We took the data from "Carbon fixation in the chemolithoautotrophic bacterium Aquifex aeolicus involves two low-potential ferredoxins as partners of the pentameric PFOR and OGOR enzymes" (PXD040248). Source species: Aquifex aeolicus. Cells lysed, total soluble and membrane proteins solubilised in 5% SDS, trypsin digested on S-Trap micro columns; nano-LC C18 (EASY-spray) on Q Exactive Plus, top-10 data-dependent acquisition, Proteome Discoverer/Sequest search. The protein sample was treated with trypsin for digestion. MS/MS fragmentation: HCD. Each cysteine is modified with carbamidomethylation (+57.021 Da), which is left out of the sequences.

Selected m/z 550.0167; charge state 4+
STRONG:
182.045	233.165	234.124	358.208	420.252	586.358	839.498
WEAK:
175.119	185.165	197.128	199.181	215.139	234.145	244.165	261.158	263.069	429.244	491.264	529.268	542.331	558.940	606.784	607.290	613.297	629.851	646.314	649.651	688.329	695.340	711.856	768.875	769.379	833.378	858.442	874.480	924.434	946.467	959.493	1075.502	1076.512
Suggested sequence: NFVYHNPLHELEGEHFSK
Probability correct: 0.90
Elemental formula: C101H141N27O29 | Calculated mass: 2196.0389 Da | Bond coverage: 7 of 17 | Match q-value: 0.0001 | Protein match: Probable inorganic carbon transporter subunit DabA (dabA, O67026) | Protein positions: 28-45 | Protein's organism: Aquifex aeolicus
Identified fragments: {"234.145": "y2", "833.378": "y7", "946.467": "y8", "1075.502": "y9", "606.784": "y10 2+", "711.856": "y12 2+", "768.875": "y13 2+", "234.124": "a2", "607.290": "y10 2+ 13C", "769.379": "y13 2+ 13C", "1076.512": "y9 13C"}